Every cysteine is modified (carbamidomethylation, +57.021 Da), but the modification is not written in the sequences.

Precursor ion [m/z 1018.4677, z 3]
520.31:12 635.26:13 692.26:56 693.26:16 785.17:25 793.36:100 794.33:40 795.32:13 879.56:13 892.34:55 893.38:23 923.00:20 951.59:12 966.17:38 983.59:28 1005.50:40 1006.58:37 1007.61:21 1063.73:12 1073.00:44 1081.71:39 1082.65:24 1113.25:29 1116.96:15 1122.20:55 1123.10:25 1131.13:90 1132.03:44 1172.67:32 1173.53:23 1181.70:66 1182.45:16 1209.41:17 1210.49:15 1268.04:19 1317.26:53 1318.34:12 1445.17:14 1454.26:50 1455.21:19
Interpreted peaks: 520.31 y4, 635.26 y5 +D, 692.26 y6 +G, 793.36 y7 +T, 892.34 y8 +V, 1005.50 y9 +L, 1209.41 y11 +GF, 879.56 b15++, 923.00 b16++ +S, 951.59 b17++ +G, 1081.71 b19++ +FL, 1131.13 b20++ +V, 1181.70 b21++ +T, 1268.04 b23++ +GD, 1122.20 b20-H2O++, 1172.67 b21-H2O++, 693.26 y6 isotope, 794.33 y7 isotope, 893.38 y8 isotope, 1210.49 y11 isotope
Peptide: FTLYHTLSDFEDSSNSGFLVTGDNCVK
Estimated probability: 0.90
Formula: C134H197N33O47S
Monoisotopic mass: 3052.3760 Da
Precursor error: +1.7 ppm
Explained intensity: 58%

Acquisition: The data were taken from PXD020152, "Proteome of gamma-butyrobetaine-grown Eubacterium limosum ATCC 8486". Origin (species): Eubacterium limosum. The sample: strain: ATCC 8486; genome: CP019962.1; material: cells; treatment: gamma-butyrobetaine as growth substrate; dose: 50 mM; medium: defined anaerobic low salt medium. Enzymatic digestion was performed using trypsin. The mass spectrometer was Orbitrap Fusion. Fragment masses are of low resolution, good to about 0.5 m/z.